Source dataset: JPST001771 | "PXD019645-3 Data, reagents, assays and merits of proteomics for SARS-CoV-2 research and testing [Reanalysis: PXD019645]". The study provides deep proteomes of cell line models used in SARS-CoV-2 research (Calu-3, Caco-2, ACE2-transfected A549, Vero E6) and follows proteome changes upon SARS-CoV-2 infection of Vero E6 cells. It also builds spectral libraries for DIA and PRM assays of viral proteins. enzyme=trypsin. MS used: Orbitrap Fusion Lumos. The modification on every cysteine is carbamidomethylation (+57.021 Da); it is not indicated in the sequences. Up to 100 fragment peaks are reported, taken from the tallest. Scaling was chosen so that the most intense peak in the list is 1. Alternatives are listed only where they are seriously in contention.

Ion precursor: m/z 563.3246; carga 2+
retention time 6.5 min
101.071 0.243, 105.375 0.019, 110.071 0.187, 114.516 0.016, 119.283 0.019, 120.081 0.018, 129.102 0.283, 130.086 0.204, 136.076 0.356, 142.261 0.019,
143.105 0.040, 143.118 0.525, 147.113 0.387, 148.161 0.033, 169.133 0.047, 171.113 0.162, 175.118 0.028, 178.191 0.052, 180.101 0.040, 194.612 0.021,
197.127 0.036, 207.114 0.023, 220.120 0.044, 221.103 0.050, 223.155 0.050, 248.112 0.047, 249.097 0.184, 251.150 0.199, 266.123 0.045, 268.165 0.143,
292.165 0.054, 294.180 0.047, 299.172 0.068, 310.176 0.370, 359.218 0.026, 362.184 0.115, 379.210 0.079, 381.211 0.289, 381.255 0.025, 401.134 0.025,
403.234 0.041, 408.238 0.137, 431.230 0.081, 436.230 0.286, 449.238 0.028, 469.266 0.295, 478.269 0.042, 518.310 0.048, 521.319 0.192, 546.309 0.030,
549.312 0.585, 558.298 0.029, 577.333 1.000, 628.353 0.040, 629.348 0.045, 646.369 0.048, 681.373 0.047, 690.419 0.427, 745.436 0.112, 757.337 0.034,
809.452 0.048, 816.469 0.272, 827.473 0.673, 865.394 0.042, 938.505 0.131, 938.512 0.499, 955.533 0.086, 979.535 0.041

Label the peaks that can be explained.
| m/z | ion |
|---|---|
| 147.113 | y1+ +K |
| 310.176 | y2+ +Y |
| 381.211 | y3+ +A |
| 577.333 | y5+ +PV |
| 690.419 | y6+ +L |
| 827.473 | y7+ +H |
| 955.533 | y8+ +Q |
| 478.269 | y8++ |
| 171.113 | b2+ +GI |
| 299.172 | b3+ +Q |
| 436.230 | b4+ +H |
| 549.312 | b5+ +L |
| 646.369 | b6+ +P |
| 745.436 | b7+ +V |
| 816.469 | b8+ +A |
| 979.535 | b9+ +Y |
| 129.102 | y1-H2O+ |
| 130.086 | y1-NH3+ |
| 292.165 | y2-H2O+ |
| 938.512 | y8-NH3+ |
| 628.353 | b6-H2O+ |
| 629.348 | b6-NH3+ |
| 143.118 | a2+ |
| 408.238 | a4+ |
| 521.319 | a5+ |
| 169.133 | int(PV-CO) |
| 197.127 | int(PV) |
| 223.155 | int(HL-CO) |
| 251.150 | int(HL) |
| 266.123 | int(QH) |
| 268.165 | int(PVA) |
| 379.210 | int(IQH) |
| 431.230 | int(PVAY) |
| 101.071 | imm(Q) |
| 110.071 | imm(H) |
| 136.076 | imm(Y) |

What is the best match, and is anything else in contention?
GIQHLPVAYK
Probability: 0.99
Next best: none found

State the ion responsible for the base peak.
The annotation at m/z 577.333 is y5+, which stands for the last 5 residues (PVAYK), charge 1+.

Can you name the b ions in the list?
b2, b3, b4, b5, b6, b7, b8 and b9.

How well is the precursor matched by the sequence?
m/z calculated: 563.3244. Resulting error: +0.4 ppm.

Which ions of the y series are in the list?
y1, y2, y3, y5, y6, y7 and y8.